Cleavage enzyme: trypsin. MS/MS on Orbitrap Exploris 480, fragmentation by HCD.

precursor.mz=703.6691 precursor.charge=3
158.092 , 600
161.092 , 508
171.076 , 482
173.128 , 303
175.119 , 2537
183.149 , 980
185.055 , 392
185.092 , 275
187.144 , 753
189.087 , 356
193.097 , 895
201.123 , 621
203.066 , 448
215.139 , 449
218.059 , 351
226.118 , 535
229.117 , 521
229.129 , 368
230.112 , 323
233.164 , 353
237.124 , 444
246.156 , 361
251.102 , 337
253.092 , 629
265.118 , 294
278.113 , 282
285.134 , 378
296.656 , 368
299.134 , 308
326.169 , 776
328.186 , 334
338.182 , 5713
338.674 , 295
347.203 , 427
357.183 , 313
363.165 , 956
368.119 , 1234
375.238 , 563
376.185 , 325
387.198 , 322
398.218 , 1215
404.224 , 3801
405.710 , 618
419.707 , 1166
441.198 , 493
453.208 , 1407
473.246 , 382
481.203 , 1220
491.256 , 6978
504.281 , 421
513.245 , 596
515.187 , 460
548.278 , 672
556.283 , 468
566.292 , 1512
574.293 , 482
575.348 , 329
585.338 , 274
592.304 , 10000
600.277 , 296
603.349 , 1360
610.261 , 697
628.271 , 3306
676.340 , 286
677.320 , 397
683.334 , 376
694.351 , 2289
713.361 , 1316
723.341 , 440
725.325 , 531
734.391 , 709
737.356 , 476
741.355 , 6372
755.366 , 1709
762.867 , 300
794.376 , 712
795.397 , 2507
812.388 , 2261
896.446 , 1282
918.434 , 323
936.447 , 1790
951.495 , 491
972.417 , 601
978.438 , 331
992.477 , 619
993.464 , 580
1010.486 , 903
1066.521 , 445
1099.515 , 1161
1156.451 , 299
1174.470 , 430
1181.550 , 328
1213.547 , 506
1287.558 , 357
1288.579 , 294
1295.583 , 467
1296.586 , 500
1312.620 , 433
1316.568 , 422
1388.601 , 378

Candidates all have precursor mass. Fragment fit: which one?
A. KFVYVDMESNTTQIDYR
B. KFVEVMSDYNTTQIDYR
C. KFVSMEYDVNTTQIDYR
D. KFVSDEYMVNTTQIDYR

B, sequence KFVEVMSDYNTTQIDYR.

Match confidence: almost certain, 99%
Peak identities:
y2	338.182
y1	175.119
y6	795.397
y5	694.351
b8	936.447
y4	566.292
y3	453.208
b5	603.349
y7	896.446
b9	1099.515
y8	1010.486
b6	734.391
y4-H2O	548.278
y8-H2O	992.477
y1-NH3	158.092
y8-NH3	993.464
b3	375.238
b10	1213.547
b11-H2O	1296.586
b4	504.281
y5-NH3	677.320
VEV internal	328.186
FVE internal	376.185
b8-H2O	918.434
y5-H2O^2	338.674
y10	1288.579
y5-H2O	676.340
b5-H2O	585.338